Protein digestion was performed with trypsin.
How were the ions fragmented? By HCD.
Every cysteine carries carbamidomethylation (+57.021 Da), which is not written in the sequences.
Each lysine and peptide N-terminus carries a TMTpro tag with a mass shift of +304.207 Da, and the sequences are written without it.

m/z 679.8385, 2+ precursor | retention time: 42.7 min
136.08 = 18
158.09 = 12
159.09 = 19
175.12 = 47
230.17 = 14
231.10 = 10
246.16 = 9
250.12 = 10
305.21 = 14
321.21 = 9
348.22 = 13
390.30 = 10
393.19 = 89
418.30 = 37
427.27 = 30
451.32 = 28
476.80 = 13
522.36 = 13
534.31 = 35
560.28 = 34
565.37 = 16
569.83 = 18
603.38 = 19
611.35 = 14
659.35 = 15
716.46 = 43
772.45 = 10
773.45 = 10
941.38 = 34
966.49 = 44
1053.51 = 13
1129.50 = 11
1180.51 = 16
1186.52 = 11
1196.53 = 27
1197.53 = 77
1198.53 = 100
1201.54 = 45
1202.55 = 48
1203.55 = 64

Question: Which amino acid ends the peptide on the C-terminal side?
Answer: That is arginine (R).

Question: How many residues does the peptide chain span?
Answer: Length: 9 residues.

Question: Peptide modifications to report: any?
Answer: Nope.

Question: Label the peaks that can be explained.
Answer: y1-NH3 158.09 | y1 175.12 | tag ion 305.21 | a1 390.30 | y3 393.19 | b1 418.30 | b2 565.37 | y8 941.38 | b6 966.49 | b7 1053.51

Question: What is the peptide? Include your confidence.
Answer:
* IFDGNDSMR (prob. 0.98)

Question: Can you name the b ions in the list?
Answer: b1, b2, b6 and b7.

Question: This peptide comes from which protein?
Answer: Diacylglycerol kinase theta (Dgkq, Q6P5E8), residues 298 to 306.

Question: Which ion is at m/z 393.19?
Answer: The ion y3 gives the peak at m/z 393.19; it corresponds to the last 3 residues (SMR), charge 1+.